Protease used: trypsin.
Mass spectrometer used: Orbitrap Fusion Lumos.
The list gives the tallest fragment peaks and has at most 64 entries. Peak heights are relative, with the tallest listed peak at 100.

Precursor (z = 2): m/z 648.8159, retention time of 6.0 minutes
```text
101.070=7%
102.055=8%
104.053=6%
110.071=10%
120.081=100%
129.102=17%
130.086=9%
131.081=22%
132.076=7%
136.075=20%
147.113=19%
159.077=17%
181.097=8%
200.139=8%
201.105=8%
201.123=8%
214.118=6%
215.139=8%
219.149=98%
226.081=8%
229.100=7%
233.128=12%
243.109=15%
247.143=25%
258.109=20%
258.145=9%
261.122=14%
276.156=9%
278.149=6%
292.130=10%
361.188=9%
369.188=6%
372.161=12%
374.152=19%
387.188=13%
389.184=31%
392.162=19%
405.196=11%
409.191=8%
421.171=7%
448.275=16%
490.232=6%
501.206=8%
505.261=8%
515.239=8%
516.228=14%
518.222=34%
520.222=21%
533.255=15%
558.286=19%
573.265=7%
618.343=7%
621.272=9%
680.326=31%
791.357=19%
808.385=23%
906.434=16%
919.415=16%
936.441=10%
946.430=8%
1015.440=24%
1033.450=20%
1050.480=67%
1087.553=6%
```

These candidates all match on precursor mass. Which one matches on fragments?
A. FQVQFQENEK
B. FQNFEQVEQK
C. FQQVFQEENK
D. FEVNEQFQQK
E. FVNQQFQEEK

FVNQQFQEEK, choice E. b and y ion matches: 2 for A, 1 for B, 1 for C, 2 for D and 10 for E.

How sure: 99%
Peaks accounted for:
mz,ion
101.070,Q immonium
102.055,E immonium
120.081,F immonium
129.102,y1-H2O
130.086,y1-NH3
147.113,y1
214.118,int. VN
219.149,a2
243.109,int. NQ
247.143,b2
258.109,int. QE
258.145,y2-H2O
276.156,y2
361.188,b3
387.188,y3-H2O
405.196,y3
515.239,y4-H2O
516.228,y4-NH3
533.255,y4
680.326,y5
791.357,y6-NH3
808.385,y6
919.415,y7-NH3
936.441,y7
1033.450,y8-NH3
1050.480,y8